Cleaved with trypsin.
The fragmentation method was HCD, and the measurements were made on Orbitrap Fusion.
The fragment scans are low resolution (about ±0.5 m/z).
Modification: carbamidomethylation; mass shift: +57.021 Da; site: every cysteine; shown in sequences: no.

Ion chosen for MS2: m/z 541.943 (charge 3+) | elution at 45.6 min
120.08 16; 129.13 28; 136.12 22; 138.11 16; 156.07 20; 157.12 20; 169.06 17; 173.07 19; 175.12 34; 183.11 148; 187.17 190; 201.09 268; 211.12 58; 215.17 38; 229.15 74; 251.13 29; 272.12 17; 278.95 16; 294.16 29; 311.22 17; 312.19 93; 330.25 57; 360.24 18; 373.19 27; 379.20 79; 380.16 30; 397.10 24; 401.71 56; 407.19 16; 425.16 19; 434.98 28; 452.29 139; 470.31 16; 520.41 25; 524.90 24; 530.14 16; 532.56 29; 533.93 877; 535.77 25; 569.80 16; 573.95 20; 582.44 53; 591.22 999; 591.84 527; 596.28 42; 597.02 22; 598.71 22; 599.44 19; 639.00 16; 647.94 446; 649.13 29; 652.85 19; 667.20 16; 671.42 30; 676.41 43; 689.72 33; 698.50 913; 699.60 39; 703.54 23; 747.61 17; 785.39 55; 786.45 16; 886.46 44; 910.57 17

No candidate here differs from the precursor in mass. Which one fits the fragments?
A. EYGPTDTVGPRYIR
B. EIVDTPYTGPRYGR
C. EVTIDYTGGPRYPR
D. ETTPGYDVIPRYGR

EVTIDYTGGPRYPR, option C.

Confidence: confident, 99%
Labelled peaks:
- imm. Y, 136.12
- y1-18, 157.12
- y1, 175.12
- a2, 201.09
- b2-18, 211.12
- b2, 229.15
- b3-18, 312.19
- b3, 330.25
- y7^2, 401.71
- y8^2, 452.29
- y9^2, 533.93
- y4 or y10^2, 591.22
- y11^2, 647.94
- y5-17, 671.42
- y12^2, 698.50